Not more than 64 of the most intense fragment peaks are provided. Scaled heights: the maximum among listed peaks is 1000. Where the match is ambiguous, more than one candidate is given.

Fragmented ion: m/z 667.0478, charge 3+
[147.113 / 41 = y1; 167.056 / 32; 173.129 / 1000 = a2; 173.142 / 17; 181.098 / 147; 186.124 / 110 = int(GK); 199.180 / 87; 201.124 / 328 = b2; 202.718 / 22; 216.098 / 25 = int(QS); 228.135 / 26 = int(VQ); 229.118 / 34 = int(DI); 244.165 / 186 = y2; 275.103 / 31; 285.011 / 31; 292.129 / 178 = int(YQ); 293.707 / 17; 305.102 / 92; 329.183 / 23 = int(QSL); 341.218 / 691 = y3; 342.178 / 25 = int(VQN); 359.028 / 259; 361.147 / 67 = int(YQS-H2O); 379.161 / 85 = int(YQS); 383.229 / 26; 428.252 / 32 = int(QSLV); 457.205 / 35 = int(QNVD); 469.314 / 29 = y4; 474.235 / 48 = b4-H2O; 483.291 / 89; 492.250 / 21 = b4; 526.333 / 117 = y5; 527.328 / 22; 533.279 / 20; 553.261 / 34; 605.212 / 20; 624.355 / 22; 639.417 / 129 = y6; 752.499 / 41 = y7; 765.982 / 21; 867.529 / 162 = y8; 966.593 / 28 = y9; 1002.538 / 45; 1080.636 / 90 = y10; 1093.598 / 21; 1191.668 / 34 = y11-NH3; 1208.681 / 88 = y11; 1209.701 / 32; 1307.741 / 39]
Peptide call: TVYQSLVQNVDILGKPPK
Assignment confidence: 99%
Monoisotopic mass: 1998.1150 Da
Protein match: assimilatory sulfite reductase (NADPH) (SMACR_00661, A0A8S8ZWQ2)
Taxon: Sordaria macrospora

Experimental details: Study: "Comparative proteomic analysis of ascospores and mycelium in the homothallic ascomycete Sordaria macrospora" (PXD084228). The sample originates from Sordaria macrospora. Mycelium (liquid SWG, 4 days) or ascospores (solid SWG, 9-12 days) ground in liquid nitrogen, lysed; 12% SDS-PAGE lanes cut into 6 slices, in-gel digestion, C18 STAGE tips; nanoLC C18 on Q Exactive HF, data-dependent top-10 HCD. Conditions of this sample: genotype: wild type; medium: SWG medium. The protease here was trypsin. Precursors were fragmented using HCD; instrument: Q Exactive HF.